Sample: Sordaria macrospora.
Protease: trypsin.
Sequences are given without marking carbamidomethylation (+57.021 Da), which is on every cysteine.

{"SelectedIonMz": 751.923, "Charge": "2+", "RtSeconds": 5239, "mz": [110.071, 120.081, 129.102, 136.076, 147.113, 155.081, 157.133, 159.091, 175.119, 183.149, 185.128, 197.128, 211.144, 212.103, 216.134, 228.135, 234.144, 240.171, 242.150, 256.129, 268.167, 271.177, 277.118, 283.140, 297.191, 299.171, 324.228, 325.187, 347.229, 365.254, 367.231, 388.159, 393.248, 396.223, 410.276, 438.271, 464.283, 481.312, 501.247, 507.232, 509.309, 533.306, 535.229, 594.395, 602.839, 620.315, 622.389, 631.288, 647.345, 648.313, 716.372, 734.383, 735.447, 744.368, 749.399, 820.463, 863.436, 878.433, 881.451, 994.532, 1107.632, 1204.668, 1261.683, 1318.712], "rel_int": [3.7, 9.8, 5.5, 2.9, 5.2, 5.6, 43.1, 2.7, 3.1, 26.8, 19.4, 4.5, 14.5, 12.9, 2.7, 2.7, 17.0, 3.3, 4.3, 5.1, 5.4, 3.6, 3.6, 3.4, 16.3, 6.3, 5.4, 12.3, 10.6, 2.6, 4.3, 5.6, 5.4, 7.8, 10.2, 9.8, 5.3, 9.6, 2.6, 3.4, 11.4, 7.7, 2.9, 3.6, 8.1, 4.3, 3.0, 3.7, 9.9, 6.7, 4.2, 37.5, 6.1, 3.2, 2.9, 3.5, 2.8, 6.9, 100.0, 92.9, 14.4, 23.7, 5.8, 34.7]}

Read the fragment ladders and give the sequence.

In neutral form, the 2+ precursor at m/z 751.923 has a mass of 1501.831 Da.

We read the y series from the C-terminus, starting from water plus a proton (19.018):
y1 147.113: +128.095 = K
y2 234.144: +87.031 = S
y3 347.229: +113.085 = L/I
y4 533.306: +186.077 = W
y5 647.345: +114.039 = N
y6 734.383: +87.038 = S
y7 881.451: +147.068 = F
y8 994.532: +113.081 = L/I
y9 1107.632: +113.100 = L/I
y10 1204.668: +97.036 = P
y11 1261.683: +57.015 = G
y12 1318.712: +57.029 = G
MH+ - last y ion: 184.13 = perhaps A + L/I (order unknown)

b fragments, read from the N-terminus, starting with one proton (1.007):
b2 185.128: +184.121 = perhaps A + L/I (order unknown)
b3 242.150: +57.022 = G
b4 299.171: +57.021 = G
b5 396.223: +97.052 = P
b6 509.309: +113.086 = L/I
b7 622.389: +113.080 = L/I

Sequence with mass gaps: <184.121>GGPLLFSNWLSK. Each L may be isoleucine.

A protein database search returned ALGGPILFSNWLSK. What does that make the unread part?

184.121 = AL (calculated 184.121)
The whole peptide comes to 1501.829 Da, against 1501.831 measured.

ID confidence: 0.99
Identified fragments:
147.11,y1
234.14,y2
347.23,y3
533.31,y4
647.35,y5
734.38,y6
881.45,y7
994.53,y8
1107.63,y9
1204.67,y10
602.84,y10²⁺
1261.68,y11
1318.71,y12
185.13,b2
242.15,b3
299.17,b4
396.22,b5
509.31,b6
622.39,b7
129.10,y1-H2O
216.13,y2-H2O
716.37,y6-H2O
863.44,y7-H2O
157.13,a2
271.18,a4
481.31,a6
594.40,a7
155.08,GP internal
183.15,PI-CO internal
211.14,PI internal
212.10,GGP internal
228.14,LGG internal
268.17,GPI internal
324.23,PIL internal
325.19,LGGP internal
388.16,SNW internal
501.25,SNWL internal
535.23,FSNW internal
120.08,imm(F)
159.09,imm(W)